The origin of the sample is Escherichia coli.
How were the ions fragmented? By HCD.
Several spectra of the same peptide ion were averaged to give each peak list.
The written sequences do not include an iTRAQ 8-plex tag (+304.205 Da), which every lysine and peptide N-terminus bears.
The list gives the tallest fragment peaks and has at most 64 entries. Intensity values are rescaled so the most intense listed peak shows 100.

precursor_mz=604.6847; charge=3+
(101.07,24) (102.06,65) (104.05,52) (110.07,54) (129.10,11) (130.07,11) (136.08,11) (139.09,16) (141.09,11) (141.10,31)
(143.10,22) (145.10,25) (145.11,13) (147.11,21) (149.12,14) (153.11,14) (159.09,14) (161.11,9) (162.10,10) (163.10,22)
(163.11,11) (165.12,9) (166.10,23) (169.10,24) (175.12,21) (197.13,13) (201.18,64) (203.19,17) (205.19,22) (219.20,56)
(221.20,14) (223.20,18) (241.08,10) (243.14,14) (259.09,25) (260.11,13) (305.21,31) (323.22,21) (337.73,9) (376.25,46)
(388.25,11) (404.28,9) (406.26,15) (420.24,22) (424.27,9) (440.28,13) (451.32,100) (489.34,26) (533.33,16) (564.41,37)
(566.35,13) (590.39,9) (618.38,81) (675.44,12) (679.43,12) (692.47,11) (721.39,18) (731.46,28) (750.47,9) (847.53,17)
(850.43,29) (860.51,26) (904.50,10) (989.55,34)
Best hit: ALEIEEMQLK
How sure: 0.99
Explained intensity: 39%
Backbone bonds with an ion: 9 of 9
Protein: DNA-directed RNA polymerase subunit beta (rpoB, P0A8V2)
Taxon: Escherichia coli
Labelled peaks: 101.07 = imm. Q, 102.06 = imm. E, 104.05 = imm. M, 305.21 = intact tag, 376.25 = b1, 451.32 = y1, 489.34 = b2, 564.41 = y2, 590.39 = a3, 618.38 = b3, 675.44 = y3-17, 692.47 = y3, 731.46 = b4, 860.51 = b5, 989.55 = b6